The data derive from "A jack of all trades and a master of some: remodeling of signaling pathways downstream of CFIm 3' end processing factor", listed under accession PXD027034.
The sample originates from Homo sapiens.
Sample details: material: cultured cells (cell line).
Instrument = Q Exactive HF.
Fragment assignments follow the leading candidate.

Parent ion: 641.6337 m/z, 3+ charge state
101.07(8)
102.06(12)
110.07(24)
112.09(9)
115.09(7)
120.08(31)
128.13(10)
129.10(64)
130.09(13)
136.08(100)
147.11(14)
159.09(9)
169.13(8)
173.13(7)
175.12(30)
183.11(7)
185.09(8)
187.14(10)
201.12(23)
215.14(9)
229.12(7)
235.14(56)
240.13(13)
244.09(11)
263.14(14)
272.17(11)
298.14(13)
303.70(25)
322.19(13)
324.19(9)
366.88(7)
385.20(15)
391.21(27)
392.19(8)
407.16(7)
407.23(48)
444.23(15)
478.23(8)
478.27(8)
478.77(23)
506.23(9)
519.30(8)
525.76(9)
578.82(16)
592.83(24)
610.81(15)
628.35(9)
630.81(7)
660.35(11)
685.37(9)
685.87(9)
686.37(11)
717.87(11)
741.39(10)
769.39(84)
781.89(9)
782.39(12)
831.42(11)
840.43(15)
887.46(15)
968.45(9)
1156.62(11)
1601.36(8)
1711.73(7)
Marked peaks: {"175.12": "y1", "322.19": "y2", "263.14": "b2", "392.19": "b3", "506.23": "b4", "391.21": "y3-98", "519.30": "y4-98", "525.76": "y8-98(2+)", "610.81": "y10-98(2+)", "660.35": "y11-98(2+)", "781.89": "y13-98(2+)", "235.14": "a2", "478.23": "a4", "407.16": "int. YEN", "101.07": "Q immonium", "102.06": "E immonium", "112.09": "R-17 immonium", "120.08": "F immonium", "136.08": "Y immonium", "782.39": "y13-98(2+) iso1"}
Likeliest peptide: VYENVGLM[Oxidation]QQQKS[Phospho]FR
Assignment confidence: 0.99
Monoisotopic mass: 1921.8757 Da | Mass error: +1.8 ppm | Explained intensity: 37% | Source protein: Tyrosine-protein phosphatase non-receptor type 11 (PTPN11, Q06124) | Taxon: Homo sapiens | Precursor neutral mass: 1921.879 Da